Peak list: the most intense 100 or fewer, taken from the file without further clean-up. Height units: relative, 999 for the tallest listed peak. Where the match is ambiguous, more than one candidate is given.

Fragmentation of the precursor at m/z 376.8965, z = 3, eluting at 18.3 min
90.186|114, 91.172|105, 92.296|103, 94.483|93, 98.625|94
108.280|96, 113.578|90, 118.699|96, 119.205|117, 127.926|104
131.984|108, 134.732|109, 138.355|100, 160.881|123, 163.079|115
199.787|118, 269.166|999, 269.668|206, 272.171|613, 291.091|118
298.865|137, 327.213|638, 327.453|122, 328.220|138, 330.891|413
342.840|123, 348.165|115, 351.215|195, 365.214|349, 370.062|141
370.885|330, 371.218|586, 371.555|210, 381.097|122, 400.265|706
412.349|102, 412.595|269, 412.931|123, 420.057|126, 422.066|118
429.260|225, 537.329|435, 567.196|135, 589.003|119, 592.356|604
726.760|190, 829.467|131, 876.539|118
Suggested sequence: RLGPPAHKPR (fairly confident)
Monoisotopic mass: 1127.6676 Da
Intensity explained: 54%
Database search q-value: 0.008
Protein's organism: Homo sapiens
Order not fixed by the main ion series: R1-G3, P4-A6, P9-R10
Labelled peaks: y4²⁺ at 269.166, y4²⁺ iso1 at 269.668, y2 at 272.171, b3 at 327.213, b3 iso1 at 328.220, b7²⁺ at 365.214, precursor-NH3³⁺ at 371.218, precursor-NH3³⁺ iso1 at 371.555, y3 at 400.265, b8²⁺ at 429.260, y4 at 537.329, b6 at 592.356

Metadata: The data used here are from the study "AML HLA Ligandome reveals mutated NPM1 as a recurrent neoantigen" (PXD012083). The sample was obtained from Homo sapiens. Recorded for this sample: material: peripheral blood mononuclear cells; clinical group: acute myeloid leukemia; extract: HLA-bound peptides (immunoprecipitation). Enzyme field: none; sample not digested. Ions fragmented via CID.